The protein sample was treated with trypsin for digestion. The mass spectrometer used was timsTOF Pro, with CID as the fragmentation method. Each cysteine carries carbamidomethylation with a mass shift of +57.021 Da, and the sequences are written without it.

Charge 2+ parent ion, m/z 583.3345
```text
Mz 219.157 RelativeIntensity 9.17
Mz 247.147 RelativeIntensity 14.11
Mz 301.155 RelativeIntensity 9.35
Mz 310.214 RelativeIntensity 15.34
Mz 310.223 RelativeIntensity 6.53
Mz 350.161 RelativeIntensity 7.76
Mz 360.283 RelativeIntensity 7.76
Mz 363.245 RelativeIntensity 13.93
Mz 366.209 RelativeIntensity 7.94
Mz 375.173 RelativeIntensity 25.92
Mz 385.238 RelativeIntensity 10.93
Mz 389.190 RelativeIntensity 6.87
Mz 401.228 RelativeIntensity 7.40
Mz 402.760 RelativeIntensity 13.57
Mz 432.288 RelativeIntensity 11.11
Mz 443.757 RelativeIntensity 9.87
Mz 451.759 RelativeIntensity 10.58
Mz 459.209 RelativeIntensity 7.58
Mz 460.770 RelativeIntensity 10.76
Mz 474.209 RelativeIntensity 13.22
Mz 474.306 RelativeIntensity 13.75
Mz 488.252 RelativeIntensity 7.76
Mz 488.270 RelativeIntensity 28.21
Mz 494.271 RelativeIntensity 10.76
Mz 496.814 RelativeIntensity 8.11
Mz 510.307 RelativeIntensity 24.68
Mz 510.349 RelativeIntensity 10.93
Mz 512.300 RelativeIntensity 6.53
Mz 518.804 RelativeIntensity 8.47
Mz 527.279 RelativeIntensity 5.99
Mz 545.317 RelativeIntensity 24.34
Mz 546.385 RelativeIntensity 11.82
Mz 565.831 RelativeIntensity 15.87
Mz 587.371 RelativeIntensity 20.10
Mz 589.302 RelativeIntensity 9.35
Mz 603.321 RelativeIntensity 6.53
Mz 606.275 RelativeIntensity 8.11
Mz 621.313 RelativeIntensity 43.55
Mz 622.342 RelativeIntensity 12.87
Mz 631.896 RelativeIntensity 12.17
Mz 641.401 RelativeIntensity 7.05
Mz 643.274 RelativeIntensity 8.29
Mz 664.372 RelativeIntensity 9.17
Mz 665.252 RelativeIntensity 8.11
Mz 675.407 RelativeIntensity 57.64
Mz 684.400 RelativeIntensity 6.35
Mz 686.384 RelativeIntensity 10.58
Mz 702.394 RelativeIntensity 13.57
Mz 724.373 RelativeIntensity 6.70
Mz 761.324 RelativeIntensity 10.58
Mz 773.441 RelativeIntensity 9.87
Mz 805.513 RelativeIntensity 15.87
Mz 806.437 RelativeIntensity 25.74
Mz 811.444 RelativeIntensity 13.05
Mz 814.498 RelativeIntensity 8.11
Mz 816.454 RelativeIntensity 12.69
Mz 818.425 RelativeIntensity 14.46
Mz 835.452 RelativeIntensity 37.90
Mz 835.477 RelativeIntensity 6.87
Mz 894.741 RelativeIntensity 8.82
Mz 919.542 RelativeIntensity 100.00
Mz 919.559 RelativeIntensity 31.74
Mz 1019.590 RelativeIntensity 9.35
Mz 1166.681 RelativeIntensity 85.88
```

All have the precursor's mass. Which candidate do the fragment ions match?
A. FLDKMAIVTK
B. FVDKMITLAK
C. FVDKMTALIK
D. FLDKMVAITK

B fits best. Matched b and y ions per candidate: 0 for A, 6 for B, 4 for C and 1 for D.

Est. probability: 98%
Ion assignments: 432.288 (y4) | 402.760 (y7++) | 919.542 (y8) | 247.147 (b2) | 621.313 (b5) | 835.452 (b7) | 451.759 (y8-NH3++) | 818.425 (b7-NH3) | 375.173 (int DKM)